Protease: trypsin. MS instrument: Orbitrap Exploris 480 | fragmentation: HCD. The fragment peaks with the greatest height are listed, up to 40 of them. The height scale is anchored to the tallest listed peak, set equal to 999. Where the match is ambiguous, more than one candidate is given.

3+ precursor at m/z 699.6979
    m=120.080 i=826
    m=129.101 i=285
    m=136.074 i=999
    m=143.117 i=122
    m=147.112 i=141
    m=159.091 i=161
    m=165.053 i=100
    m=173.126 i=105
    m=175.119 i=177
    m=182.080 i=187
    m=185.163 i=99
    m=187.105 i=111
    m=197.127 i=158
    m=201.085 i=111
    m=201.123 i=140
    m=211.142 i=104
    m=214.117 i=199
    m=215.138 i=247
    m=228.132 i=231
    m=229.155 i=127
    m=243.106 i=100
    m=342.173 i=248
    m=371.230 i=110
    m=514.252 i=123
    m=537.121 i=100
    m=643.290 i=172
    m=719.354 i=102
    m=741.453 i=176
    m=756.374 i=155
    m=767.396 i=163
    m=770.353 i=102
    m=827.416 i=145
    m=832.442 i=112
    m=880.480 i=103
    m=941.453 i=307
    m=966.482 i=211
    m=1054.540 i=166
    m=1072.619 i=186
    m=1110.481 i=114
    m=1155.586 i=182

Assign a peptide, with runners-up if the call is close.
VNQIGSLTETLNAIEMAHR
P(correct): 99%

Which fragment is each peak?
941.453 [y8]; 342.173 [b3]; 214.117 [b2]; 1155.586 [y10]; 175.119 [y1]; 643.290 [y5]; 1054.540 [y9]; 756.374 [y6]; 827.416 [y7]; 514.252 [y4]

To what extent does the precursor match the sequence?
Calculation gives m/z 699.6968, hence an error of +1.6 ppm.